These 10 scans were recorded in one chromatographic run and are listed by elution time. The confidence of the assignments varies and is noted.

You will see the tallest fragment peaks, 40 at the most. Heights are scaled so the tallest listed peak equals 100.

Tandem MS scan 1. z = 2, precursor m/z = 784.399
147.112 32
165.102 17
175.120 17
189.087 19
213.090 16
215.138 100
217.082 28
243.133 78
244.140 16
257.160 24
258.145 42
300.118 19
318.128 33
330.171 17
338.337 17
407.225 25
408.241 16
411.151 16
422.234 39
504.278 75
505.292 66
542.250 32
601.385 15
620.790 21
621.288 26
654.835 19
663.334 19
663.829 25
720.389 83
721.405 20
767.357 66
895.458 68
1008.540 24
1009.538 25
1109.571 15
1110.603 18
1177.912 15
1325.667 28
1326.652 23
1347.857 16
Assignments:
mz,ion
147.112,y1
189.087,internal-ES-CO
215.138,a2
217.082,internal-ES
243.133,b2
257.160,y2-H2O
258.145,y2-NH3
300.118,internal-SET-H2O
318.128,internal-SET
330.171,b3
422.234,y3
542.250,b5-H2O
663.334,y11^2
767.357,y6
895.458,y7
1008.540,y8
1009.538,y8 iso1
1109.571,y9
1325.667,y11
Call: LESETLKSEEFQK [firm, 99%]
Mods: none
Organism: Homo sapiens
Neutral mass: 1566.783 Da

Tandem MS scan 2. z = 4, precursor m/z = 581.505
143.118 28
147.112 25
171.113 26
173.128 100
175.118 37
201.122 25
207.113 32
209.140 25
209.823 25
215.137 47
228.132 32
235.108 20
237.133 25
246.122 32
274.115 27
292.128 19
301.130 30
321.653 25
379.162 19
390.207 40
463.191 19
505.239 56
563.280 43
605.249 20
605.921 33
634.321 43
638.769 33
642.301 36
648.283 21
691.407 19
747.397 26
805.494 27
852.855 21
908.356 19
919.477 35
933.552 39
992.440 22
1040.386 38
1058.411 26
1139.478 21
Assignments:
mz,ion
175.118,y1
274.115,b3-H2O
292.128,b3
321.653,y5^2
379.162,b4
390.207,y3
463.191,y8^2
505.239,y4
638.769,y11^2
642.301,y5
908.356,y8-NH3
1040.386,y9
1139.478,y10
Call: GSFSIQYTYHVDAN[Ammonia-loss]DHDQSR [fair, 70%]
Neutral mass: 2321.991 Da

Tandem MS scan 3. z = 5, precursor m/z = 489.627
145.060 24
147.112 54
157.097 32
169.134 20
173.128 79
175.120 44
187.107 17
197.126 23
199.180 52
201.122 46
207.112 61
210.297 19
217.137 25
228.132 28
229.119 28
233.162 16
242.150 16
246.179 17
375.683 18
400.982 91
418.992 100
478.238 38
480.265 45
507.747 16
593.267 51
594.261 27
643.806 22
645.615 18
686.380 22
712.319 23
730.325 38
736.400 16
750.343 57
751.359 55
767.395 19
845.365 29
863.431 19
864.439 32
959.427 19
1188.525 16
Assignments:
mz,ion
145.060,b2
175.120,y1
478.238,y3
593.267,y4
594.261,y9^2
712.319,y11^2
730.325,y5
845.365,y6
Call: GSFSIQHTYHVDINDHDW[Oxidation]TR [tentative, 40%]
Neutral mass: 2443.099 Da

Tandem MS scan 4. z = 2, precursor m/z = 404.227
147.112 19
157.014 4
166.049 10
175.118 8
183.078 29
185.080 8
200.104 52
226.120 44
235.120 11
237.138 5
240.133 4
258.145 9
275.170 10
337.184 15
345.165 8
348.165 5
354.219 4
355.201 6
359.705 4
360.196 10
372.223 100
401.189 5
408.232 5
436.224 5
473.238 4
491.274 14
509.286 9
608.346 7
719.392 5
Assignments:
mz,ion
147.112,y1
183.078,b2-NH3
200.104,b2
226.120,internal-PQ
235.120,internal-HP
258.145,y2-NH3
275.170,y2
355.201,y3-NH3
360.196,y6-NH3^2
372.223,y3
408.232,a4
436.224,b4
491.274,y4-H2O
509.286,y4
608.346,y5
719.392,y6-NH3
Call: AQVHPQK [firm, 99%]
Mods: none
Organism: Homo sapiens
Neutral mass: 806.439 Da

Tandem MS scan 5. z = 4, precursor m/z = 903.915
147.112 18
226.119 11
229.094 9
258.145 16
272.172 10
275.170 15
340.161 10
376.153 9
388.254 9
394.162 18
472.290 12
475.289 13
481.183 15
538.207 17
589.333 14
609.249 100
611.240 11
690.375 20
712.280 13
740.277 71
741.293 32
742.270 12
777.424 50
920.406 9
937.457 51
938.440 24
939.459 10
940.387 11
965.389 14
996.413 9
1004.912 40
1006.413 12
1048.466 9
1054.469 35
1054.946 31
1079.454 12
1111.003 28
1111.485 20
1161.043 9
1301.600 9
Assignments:
mz,ion
147.112,y1
226.119,internal-PQ
229.094,internal-NN
258.145,y2-NH3
275.170,y2
340.161,internal-PQN
388.254,y3
394.162,b3
475.289,y4
481.183,b4
538.207,b5
589.333,y5
609.249,b6
690.375,y6
740.277,b7
777.424,y7
920.406,y8-NH3
937.457,y8
940.387,b17^2
965.389,b9
996.413,b18-NH3^2
1004.912,b18^2
1048.466,y9-NH3
1054.469,b19^2
1079.454,b10
1111.003,b20^2
Call: C[Pyro-carbamidomethyl]IHSGAMPQNYQDSLGHEVIVNNQC[Carbamidomethyl]STNSLQK [fair, 70%]
Neutral mass: 3611.631 Da

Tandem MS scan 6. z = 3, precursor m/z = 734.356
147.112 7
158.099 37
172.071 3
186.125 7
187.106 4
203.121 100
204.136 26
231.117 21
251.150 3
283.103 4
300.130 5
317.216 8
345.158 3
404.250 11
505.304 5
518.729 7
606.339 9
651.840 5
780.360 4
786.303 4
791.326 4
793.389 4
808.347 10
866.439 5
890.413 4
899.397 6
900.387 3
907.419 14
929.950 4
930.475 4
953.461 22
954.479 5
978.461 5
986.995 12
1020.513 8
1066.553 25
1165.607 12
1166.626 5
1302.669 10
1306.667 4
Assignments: -
Call: no peptide assigned
Neutral mass: 2200.046 Da

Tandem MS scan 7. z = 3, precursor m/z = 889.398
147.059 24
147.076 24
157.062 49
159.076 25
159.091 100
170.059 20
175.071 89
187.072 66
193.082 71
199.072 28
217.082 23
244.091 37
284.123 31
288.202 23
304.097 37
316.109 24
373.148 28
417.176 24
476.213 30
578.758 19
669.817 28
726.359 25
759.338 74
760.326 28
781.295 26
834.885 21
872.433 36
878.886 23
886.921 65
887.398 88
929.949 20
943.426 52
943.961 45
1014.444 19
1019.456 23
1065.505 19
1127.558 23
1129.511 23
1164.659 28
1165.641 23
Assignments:
mz,ion
159.091,W immonium
175.071,y2-H2O
193.082,y2
284.123,internal-PAD
373.148,internal-WGE
476.213,b4
578.758,b10^2
669.817,b12-H2O^2
726.359,b13-H2O^2
759.338,b7
781.295,y7
1019.456,b9
1129.511,b19^2
Call: KSEMPADPYHVTIC[Propionamide]EIWGEESSS [speculative, 35%]
Neutral mass: 2665.172 Da

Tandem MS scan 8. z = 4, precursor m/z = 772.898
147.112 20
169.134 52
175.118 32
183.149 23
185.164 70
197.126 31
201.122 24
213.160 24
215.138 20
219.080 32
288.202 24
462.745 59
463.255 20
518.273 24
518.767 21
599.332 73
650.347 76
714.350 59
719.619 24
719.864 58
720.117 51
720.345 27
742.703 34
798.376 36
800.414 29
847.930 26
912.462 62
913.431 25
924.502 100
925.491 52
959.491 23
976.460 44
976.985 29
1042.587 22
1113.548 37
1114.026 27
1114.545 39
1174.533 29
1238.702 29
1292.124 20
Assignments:
mz,ion
175.118,y1
185.164,a2
213.160,b2
288.202,y2
462.745,y8^2
518.273,y9-NH3^2
599.332,y5
714.350,y6
742.703,y19^3
924.502,y8
1113.548,y19^2
Call: VIPPVLGADPFSDRLDDVEQPLDHSSLR via the M+1 peak [speculative, 25%]; else VIPPVLGADPFSDRLDDVEQ[Deamidated]PLDHSSLR [speculative, 10%]
Neutral mass: 3087.563 Da (M+1 peak)

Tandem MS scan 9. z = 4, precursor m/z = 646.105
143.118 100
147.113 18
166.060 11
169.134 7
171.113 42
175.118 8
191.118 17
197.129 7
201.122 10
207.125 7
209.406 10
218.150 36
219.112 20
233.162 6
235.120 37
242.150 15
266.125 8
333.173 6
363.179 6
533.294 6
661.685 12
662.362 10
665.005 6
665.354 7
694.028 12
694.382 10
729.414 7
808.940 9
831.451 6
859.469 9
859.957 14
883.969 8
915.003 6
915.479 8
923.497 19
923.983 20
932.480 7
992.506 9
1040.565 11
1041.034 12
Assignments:
mz,ion
143.118,a2
147.113,y1
169.134,internal-PV-CO
171.113,b2
191.118,internal-AF-CO
197.129,internal-PV
201.122,y2-NH3
207.125,internal-PH-CO
218.150,y2
219.112,internal-AF
235.120,internal-PH
242.150,b3
266.125,internal-HQ
333.173,y3
363.179,internal-PHQ
533.294,y5
661.685,y17^3
694.028,y18^3
729.414,y7
808.940,y14^2
859.469,y15^2
923.497,y16^2
1040.565,y18^2
Call: GLAFLPHQTVTIR[Methyl]FPC[Carbamidomethyl]PVSLDAK [fair, 80%]
Neutral mass: 2580.391 Da

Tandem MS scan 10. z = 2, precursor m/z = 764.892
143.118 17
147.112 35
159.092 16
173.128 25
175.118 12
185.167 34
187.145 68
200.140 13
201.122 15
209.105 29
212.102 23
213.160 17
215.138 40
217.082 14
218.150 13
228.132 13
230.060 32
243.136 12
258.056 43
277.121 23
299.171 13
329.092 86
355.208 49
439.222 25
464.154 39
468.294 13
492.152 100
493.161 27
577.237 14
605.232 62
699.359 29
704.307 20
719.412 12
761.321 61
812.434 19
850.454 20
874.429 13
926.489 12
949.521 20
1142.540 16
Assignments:
mz,ion
147.112,y1
187.145,a2
215.138,b2
439.222,y3
850.454,y7
949.521,y8
Call: TLMSM[Oxidation]VANLLYEK [tentative, 45%]; else TLM[Oxidation]SMVANLLYEK [speculative, 10%]
Neutral mass: 1527.769 Da

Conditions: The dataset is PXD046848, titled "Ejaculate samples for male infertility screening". Organism: Homo sapiens. Conditions of this sample: material: spermatozoa; clinical group: healthy normozoospermic fertile. Enzyme used for proteolysis: trypsin. Source instrument: Q Exactive HF.